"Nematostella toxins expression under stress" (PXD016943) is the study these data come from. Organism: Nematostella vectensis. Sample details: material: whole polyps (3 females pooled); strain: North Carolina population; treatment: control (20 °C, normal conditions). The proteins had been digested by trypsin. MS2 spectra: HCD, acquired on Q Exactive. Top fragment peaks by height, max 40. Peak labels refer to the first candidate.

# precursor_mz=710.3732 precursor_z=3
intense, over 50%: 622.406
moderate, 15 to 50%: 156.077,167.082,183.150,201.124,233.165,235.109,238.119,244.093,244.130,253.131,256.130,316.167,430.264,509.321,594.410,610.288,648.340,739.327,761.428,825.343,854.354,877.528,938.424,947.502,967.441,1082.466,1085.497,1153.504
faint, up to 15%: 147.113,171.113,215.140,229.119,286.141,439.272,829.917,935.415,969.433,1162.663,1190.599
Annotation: {"y1 +K": 147.113, "y5": 610.288, "y6 +E": 739.327, "y7 +D": 854.354, "y8 +L": 967.441, "y9 +D": 1082.466, "y10 +A": 1153.504, "b5": 509.321, "b6 +I": 622.406, "b9 +PSA": 877.528, "b9²⁺": 439.272, "b12 +VAD": 1162.663, "y2-H2O": 244.130, "b9-H2O²⁺": 430.264, "a6": 594.410, "int(AV)": 171.113, "int(DL-CO)": 201.124, "int(DL)": 229.119, "int(PSA-H2O)": 238.119, "int(PSA)": 256.130, "int(VAD)": 286.141}
Candidate: GRVPVIPSAVADLDESNFDK
Confidence: secure
Modifications: none | Molecular formula: C93H149N25O32 | Intensity explained: 61% | Bond coverage: 10 of 19 | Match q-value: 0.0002 | Protein: protein disulfide-isomerase (NEMVEDRAFT_v1g239368, A7RMG9) | Organism: Nematostella vectensis